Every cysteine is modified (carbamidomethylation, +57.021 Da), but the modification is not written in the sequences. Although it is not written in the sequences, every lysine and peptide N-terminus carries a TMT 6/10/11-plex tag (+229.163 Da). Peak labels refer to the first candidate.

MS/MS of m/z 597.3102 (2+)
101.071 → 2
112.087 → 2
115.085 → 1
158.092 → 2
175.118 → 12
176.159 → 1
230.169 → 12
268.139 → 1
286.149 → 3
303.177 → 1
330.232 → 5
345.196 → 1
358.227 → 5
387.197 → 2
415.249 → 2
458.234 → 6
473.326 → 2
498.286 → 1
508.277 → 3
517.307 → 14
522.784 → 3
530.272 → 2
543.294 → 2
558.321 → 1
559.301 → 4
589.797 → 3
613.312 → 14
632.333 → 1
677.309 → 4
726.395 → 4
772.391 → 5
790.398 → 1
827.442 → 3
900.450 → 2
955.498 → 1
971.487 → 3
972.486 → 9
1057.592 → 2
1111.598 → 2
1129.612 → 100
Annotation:
| m/z | ion |
|---|---|
| 175.12 | y1+ |
| 303.18 | y2+ |
| 517.31 | y4+ |
| 632.33 | y5+ |
| 358.23 | b1+ |
| 415.25 | b2+ |
| 677.31 | b4+ |
| 790.40 | b5+ |
| 158.09 | y1-NH3+ |
| 286.15 | y2-NH3+ |
| 387.20 | y3-NH3+ |
| 772.39 | y7-CH4SO+ |
| 498.29 | b3-CH4SO+ |
| 613.31 | b4-CH4SO+ |
| 726.40 | b5-CH4SO+ |
| 827.44 | b6-CH4SO+ |
| 955.50 | b7-CH4SO+ |
| 330.23 | a1+ |
| 101.07 | immonium Q |
| 112.09 | immonium R-NH3 |
| 230.17 | intact tag |
Leading candidate: QGM(+15.99)DLTQR
Match probability: 99%
Alternatives: none found
Formula: C45[13C]4H85N14[15N]O17S | Monoisotopic mass: 1192.6073 Da | Precursor mass error: -1.2 ppm | Intensity explained: 39% | Bond coverage: 7 of 7 | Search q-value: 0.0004 | From protein: Protein SET (NEMVEDRAFT_v1g163440, A7RW70) | Location: 161-168 | Organism: Nematostella vectensis | Stretches of unproven order: none

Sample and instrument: The sample is from Nematostella vectensis. The sample: material: decellularized mesoglea (extracellular matrix). Digestion was done with trypsin. MS/MS acquired on Q Exactive.